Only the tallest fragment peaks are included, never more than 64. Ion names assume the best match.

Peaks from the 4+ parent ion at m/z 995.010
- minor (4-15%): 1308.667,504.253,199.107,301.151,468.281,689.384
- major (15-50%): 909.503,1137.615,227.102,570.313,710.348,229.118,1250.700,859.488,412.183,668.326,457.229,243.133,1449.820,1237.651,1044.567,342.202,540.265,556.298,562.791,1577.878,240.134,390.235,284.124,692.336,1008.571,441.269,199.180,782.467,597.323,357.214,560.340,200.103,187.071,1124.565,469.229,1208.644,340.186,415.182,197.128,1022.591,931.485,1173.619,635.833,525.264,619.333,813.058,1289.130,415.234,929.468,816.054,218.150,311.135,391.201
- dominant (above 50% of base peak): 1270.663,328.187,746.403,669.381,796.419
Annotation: 218.150 y2 +AK, 390.235 y4 +TA, 560.340 y6 +GI, 689.384 y7 +E, 746.403 y8 +G, 859.488 y9 +I, 1044.567 y11 +GQ, 1173.619 y12 +E, 1270.663 y13 +P, 635.833 y13^2+, 357.214 b3 +EKV, 710.348 b6 +ESH, 1124.565 b10, 562.791 b10^2+, 1237.651 b11 +L, 619.333 b11^2+, 931.485 y19-NH3^2+, 240.134 b2-H2O, 340.186 b3-NH3, 469.229 b4-NH3, 692.336 b6-H2O, 504.253 b9-H2O^2+, 1289.130 b23-NH3^2+, 284.124 internal-PEG, 412.183 internal-PEGQ, 415.234 internal-PFAV, 525.264 internal-PEGQI
Best match: EKVESHPFAVLIGEFDHYGHTSLLPEGQIGEGITAAK
Confidence: 90%
Other contenders: none
Protein: Uncharacterized protein (CT2131, Q8KAM5) | Position in protein: 51-87 | Species: Chlorobaculum tepidum | Stretches of unproven order: E1-V3, E4-H6, P7-V10, I12-L24, G27-Q28, G32-I33, T34-A35, A36-K37

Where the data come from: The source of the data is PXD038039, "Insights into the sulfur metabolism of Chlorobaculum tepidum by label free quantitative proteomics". Source organism: Chlorobaculum tepidum TLS. Recorded for this sample: material: whole cell lysate; time: 20 hours post incubation. The proteins underwent trypsin digestion. Peptide fragmentation: HCD.